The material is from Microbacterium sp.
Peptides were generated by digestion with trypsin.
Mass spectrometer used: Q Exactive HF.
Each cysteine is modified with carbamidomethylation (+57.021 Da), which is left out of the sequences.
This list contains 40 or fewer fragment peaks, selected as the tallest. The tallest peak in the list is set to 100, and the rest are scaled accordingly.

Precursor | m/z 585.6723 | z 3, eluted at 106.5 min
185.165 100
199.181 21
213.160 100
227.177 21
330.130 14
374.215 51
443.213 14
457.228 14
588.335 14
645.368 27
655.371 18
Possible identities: {"VLLIDDVLATGGTLAAGR": 0.55}
Peak assignments:
y4: 374.215
y6: 588.335
y7: 645.368
b2: 213.160
a2: 185.165
internal LL-28: 199.181
internal LL: 227.177
internal DDV: 330.130
internal IDDV: 443.213
internal LIDD: 457.228